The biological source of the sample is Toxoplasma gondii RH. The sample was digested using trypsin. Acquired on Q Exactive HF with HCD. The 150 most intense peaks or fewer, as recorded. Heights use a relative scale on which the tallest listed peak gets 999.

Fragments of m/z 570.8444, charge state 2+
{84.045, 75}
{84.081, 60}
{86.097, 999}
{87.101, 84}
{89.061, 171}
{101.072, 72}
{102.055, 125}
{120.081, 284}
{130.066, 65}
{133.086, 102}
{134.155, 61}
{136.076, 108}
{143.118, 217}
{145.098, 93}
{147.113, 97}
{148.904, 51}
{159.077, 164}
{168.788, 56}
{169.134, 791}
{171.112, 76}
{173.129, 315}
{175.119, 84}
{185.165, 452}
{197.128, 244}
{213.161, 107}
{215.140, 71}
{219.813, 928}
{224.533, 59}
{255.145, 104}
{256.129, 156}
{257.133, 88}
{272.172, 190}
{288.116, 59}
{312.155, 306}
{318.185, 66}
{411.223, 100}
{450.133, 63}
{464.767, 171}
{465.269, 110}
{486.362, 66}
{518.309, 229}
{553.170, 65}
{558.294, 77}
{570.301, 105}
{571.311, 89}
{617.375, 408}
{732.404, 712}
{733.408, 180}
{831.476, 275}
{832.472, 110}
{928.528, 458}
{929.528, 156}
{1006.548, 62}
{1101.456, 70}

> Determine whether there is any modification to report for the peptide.
No reportable modification.

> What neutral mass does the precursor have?
Neutral mass = 2 × (m/z − 1.00728) = 1139.674 Da.

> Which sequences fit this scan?
LVPVDVFVPR (prob. 99%)

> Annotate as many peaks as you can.
L/I immonium 86.097
L/I immonium 13C 87.101
F immonium 120.081
internal VP-CO 169.134
y1 175.119
a2 185.165
internal VP 197.128
b2 213.161
y2-NH3 255.145
y2 272.172
internal PVD 312.155
internal VPVD 411.223
y8++ 464.767
y8++ 13C 465.269
y4 518.309
internal PVDVF 558.294
y5 617.375
y6 732.404
y6 13C 733.408
y7 831.476
y8 928.528
y8 13C 929.528

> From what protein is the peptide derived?
Alveolin domain containing intermediate filament IMC7 (BN1205_052950, B9PYT6), residues 195 to 204.

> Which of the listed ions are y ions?
y1, y2, y4, y5, y6, y7 and y8.

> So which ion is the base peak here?
The ion L/I immonium gives the peak at m/z 86.097; it corresponds to the immonium ion of leucine or isoleucine.

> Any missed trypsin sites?
Missed sites: 0.